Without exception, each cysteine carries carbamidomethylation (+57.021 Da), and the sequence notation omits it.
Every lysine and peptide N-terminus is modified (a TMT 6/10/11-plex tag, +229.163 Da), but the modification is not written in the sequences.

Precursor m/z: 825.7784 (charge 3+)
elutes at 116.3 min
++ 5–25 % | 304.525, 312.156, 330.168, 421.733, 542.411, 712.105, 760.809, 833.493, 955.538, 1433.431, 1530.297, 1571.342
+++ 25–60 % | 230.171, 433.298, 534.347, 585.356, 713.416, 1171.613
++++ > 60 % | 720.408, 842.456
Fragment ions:
| m/z | ion |
|---|---|
| 433.298 | y2 |
| 534.347 | y3 |
| 720.408 | y5 |
| 833.493 | y6 |
| 585.356 | b3 |
| 713.416 | b4 |
| 842.456 | b5 |
| 955.538 | b6 |
| 1171.613 | b8 |
| 312.156 | internal-ITD-H2O |
| 330.168 | internal-ITD |
| 230.171 | tag ion |
Peptide call: NLQQEITDLTEQLGETGK (very strong, 99%)
PTMs: only the fixed ones
Molecular formula: C100[13C]8H181N25[15N]2O38
Calculated mass: 2474.3270 Da
Precursor error: -5.5 ppm
Explained intensity: 84%
Bonds covered: 9 of 17
From protein: Myosin heavy chain, fast skeletal muscle (myhb, F1QVX3)
Species: Danio rerio
Observed mass: 2474.313 Da

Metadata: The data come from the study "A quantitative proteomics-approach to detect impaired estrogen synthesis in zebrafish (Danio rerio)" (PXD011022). organism=Danio rerio. Sample conditions: material: liver; time: 21 days exposure. The protein sample was treated with trypsin for digestion. Acquisition was done on Q Exactive.